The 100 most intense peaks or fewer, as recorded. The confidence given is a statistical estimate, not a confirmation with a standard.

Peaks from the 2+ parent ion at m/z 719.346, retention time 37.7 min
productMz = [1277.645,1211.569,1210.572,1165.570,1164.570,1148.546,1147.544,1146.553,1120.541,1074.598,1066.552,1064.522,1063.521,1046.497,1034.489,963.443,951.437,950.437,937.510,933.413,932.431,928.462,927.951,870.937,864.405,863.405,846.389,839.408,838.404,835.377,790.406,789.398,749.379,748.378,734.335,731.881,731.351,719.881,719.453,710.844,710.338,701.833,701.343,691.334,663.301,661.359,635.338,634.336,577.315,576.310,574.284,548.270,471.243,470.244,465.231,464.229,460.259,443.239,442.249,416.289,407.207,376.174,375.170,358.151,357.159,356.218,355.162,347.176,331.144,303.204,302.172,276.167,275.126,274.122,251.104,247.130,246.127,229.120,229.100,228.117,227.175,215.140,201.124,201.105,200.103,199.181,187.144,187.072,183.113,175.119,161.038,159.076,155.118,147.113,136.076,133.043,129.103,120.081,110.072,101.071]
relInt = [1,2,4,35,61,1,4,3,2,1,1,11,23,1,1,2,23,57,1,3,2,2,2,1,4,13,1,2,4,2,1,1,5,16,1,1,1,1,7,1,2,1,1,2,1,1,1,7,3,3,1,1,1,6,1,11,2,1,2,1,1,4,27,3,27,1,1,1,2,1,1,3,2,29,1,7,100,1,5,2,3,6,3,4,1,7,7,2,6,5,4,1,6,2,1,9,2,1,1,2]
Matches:
#1 C[Carbamidomethyl]ITISDNGIGMTR (0.99)
Modified residues: carbamidomethylation on C1 | Molecular formula: C57H100N18O21S2 | Calculated monoisotopic mass: 1436.6752 Da | Intensity explained: 82% | Bond coverage: 11 of 12 | Protein: Chaperone protein HtpG (htpG, Q7N0P4) | Location: 75-87 | Protein's organism: Photorhabdus laumondii | Measured neutral mass: 1436.677 Da | Stretches of unproven order: G8-I9
Peak identities: 133.043 -> a1; 175.119 -> y1; 183.113 -> IS-H2O internal; 187.144 -> IT-CO internal; 201.124 -> IS internal; 215.140 -> IT internal; 246.127 -> a2; 247.130 -> a2+i; 274.122 -> b2; 275.126 -> b2+i; 276.167 -> y2; 302.172 -> TIS internal; 347.176 -> a3; 357.159 -> b3-H2O; 375.170 -> b3; 376.174 -> b3+i; 407.207 -> y3; 464.229 -> y4; 465.231 -> y4+i; 470.244 -> b4-H2O; 471.243 -> b4-H2O+i; 634.336 -> y6; 635.338 -> y6+i; 710.338 -> parent-H2O^2; 710.844 -> parent-H2O^2+i; 731.351 -> y7-NH3; 748.378 -> y7; 749.379 -> y7+i; 863.405 -> y8; 864.405 -> y8+i; 932.431 -> y9-H2O; 933.413 -> y9-NH3; 950.437 -> y9; 951.437 -> y9+i; 1046.497 -> y10-NH3; 1063.521 -> y10; 1064.522 -> y10+i; 1146.553 -> y11-H2O; 1147.544 -> y11-NH3; 1148.546 -> y11-NH3+i; 1164.570 -> y11; 1165.570 -> y11+i; 1277.645 -> y12
Likely interfering peptide: LIDGTVFDSSVQR (2+, m/z 718.87): 227.175 -> b2; 576.310 -> y5; 691.334 -> y6; 838.404 -> y7; 1210.572 -> y11

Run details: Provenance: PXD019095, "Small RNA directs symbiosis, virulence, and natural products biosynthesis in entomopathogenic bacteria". Material from Photorhabdus laumondii was analysed. The study examines how the Hfq-dependent small RNA ArcZ controls specialized metabolite production in entomopathogenic bacteria by base-pairing with the mRNA of the repressor HexA. Label-free proteomics of bacterial cell pellets was used alongside transcriptomics to describe the regulon. Proteins were cut into peptides with trypsin. Spectrometer: Q Exactive.